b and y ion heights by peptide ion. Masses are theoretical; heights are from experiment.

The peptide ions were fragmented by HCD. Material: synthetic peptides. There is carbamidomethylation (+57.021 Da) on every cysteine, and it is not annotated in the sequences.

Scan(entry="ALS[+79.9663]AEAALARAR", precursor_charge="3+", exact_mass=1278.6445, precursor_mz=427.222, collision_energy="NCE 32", moz=[175.119,185.128,237.151,246.156,293.693,329.211,352.127,364.730,402.257,429.251,464.770,473.294,548.269,586.378,657.415,728.453,857.495], relInt=[0.190,0.230,0.030,0.080,0.070,0.170,0.040,1.000,0.020,0.820,0.860,0.090,0.080,0.120,0.070,0.110,0.020], ion=["y1","b2","y4²⁺","y2","y5²⁺","y6²⁺","b3","y7²⁺","y3","y8²⁺","y9²⁺","y4","y10²⁺","y5","y6","y7","y8"])

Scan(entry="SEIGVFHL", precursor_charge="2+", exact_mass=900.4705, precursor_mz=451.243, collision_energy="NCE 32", moz=[132.102,217.082,269.161,330.166,387.187,416.229,515.298,572.319,685.403], relInt=[0.010,0.920,1.000,0.020,0.010,0.400,0.080,0.720,0.340], ion=["y1","b2","y2","b3","b4","y3","y4","y5","y6"])

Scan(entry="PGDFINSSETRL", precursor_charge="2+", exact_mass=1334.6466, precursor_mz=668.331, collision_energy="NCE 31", moz=[155.081,270.108,288.203,389.251,417.177,518.293,530.261,602.783,605.325,644.304,692.357,731.336,806.400,919.484,947.411,1066.553,1181.580,1238.601], relInt=[0.150,0.740,0.030,0.210,0.640,0.060,0.210,0.100,0.210,0.060,0.390,0.020,1.000,0.400,0.020,0.180,0.140,0.260], ion=["b2","b3","y2","y3","b4","y4","b5","b11²⁺","y5","b6","y6","b7","y7","y8","b9","y9","y10","y11"])

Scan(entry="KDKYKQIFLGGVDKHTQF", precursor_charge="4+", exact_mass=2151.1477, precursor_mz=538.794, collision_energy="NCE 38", moz=[166.086,244.129,294.145,330.677,332.195,395.193,396.224,452.766,466.235,494.746,526.300,532.251,535.287,551.288,582.842,611.353,624.822,639.864,660.346,775.373,791.441,809.441,904.525,931.463,988.485,1051.594,1101.569], relInt=[1.000,0.464,0.071,0.036,0.107,0.054,0.214,0.232,0.071,0.125,0.232,0.179,0.232,0.107,0.089,0.036,0.036,0.071,0.089,0.143,0.107,0.036,0.071,0.036,0.143,0.036,0.036], ion=["y1","b2","y2","y5²⁺","b5²⁺","y3","b6²⁺","b7²⁺","y8²⁺","y9²⁺","b8²⁺","y4","b4","y10²⁺","b9²⁺","b10²⁺","y11²⁺","b11²⁺","y5","y6","b6","y14²⁺","b7","y8","y9","b8","y10"])

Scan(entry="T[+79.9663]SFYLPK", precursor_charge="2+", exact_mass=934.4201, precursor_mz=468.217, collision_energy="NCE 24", moz=[147.113,244.166,334.194,357.250,377.710,416.122,520.313,667.381,754.413], relInt=[0.070,0.560,0.200,0.160,0.230,0.020,0.620,0.440,1.000], ion=["y1","y2","y5²⁺","y3","y6²⁺","b3","y4","y5","y6"])

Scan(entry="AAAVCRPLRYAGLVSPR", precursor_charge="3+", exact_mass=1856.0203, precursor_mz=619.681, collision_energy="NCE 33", moz=[143.081,175.119,214.119,272.172,313.187,359.204,458.272,473.218,498.282,614.862,628.378,643.843,699.415,700.385,726.372,749.919,772.928,793.435,841.962,862.478], relInt=[0.667,0.614,0.667,0.175,0.070,0.175,0.246,0.070,0.474,1.000,0.509,0.123,0.316,0.509,0.053,0.456,0.070,0.947,0.105,0.526], ion=["b2","y1","b3","y2","b4","y3","y4","b5","b9²⁺","y11²⁺","y6","b12²⁺","y7","b13²⁺","b7","b14²⁺","y13²⁺","b15²⁺","b16²⁺","y8"])

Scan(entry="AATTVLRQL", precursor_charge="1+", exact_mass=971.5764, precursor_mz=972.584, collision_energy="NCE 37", moz=[143.081,244.129,260.160,345.177,416.262,444.245,529.346,628.414,713.430,841.489], relInt=[0.360,0.400,0.280,0.560,0.680,0.800,0.280,0.240,1.000,0.400], ion=["b2","b3","y2","b4","y3","b5","y4","y5","b7","b8"])

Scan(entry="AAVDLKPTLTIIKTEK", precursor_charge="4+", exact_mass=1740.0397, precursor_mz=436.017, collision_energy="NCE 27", moz=[143.081,147.113,242.150,253.153,276.155,309.695,357.177,366.237,377.203,381.904,416.761,424.603,462.297,473.303,500.640,505.298,523.826,533.662,557.341,572.353,618.382,636.400,692.942,731.466,750.456,799.990,832.514,945.598,1046.646,1143.698], relInt=[0.440,0.090,0.040,0.020,0.030,0.080,0.060,0.080,0.160,0.090,0.180,0.050,0.170,0.030,0.500,0.230,0.050,1.000,0.410,0.960,0.480,0.250,0.120,0.240,0.380,0.020,0.210,0.060,0.030,0.180], ion=["b2","y1","b3","y4²⁺","y2","y5²⁺","b4","y6²⁺","y3","y10³⁺","y7²⁺","y11³⁺","y12³⁺","y8²⁺","y13³⁺","y4","y9²⁺","y14³⁺","y15³⁺","y10²⁺","y5","y11²⁺","y12²⁺","y6","y13²⁺","y14²⁺","y7","y8","y9","y10"])

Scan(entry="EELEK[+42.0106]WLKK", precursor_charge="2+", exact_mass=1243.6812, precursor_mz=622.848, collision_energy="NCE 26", moz=[147.113,259.092,275.208,372.177,372.742,388.292,437.263,493.805,501.219,558.327,574.371,671.325,744.477,857.404,873.519,970.488,986.603,1098.583,1115.646], relInt=[0.530,0.550,0.430,0.110,0.030,0.200,0.100,1.000,0.030,0.260,0.380,0.080,0.540,0.140,0.650,0.210,0.750,0.100,0.030], ion=["y1","b2","y2","b3","y5²⁺","y3","y6²⁺","y7²⁺","b4","y8²⁺","y4","b5","y5","b6","y6","b7","y7","b8","y8"])

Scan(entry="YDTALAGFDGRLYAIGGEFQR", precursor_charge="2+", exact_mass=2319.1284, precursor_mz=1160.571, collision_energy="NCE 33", moz=[175.119,279.098,380.145,450.246,451.182,683.865,693.331,741.378,806.416,843.423,877.453,935.484,954.420,1021.526,1040.516,1153.600,1366.723], relInt=[0.194,0.065,0.097,0.129,0.065,1.000,0.129,0.032,0.032,0.032,0.097,0.032,0.032,0.807,0.065,0.097,0.065], ion=["y1","b2","b3","y3","b4","y12²⁺","y6","y13²⁺","y7","y15²⁺","y8","y17²⁺","b9","y19²⁺","y9","y10","y12"])

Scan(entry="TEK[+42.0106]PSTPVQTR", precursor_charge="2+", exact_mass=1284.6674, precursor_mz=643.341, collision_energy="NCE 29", moz=[175.119,231.098,276.167,401.203,443.243,528.296,600.346,701.394,788.426,885.479,1055.584], relInt=[0.010,0.040,0.010,0.250,0.050,0.290,0.130,0.030,0.070,1.000,0.050], ion=["y1","b2","y2","b3","y8²⁺","y9²⁺","y5","y6","y7","y8","y9"])

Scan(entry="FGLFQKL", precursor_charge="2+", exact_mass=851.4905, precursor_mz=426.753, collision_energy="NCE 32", moz=[132.102,205.097,260.197,318.181,324.708,353.218,388.255,465.250,535.324,648.408,705.429], relInt=[0.160,0.680,1.000,0.480,0.030,0.030,0.250,0.030,0.540,0.180,0.600], ion=["y1","b2","y2","b3","y5²⁺","y6²⁺","y3","b4","y4","y5","y6"])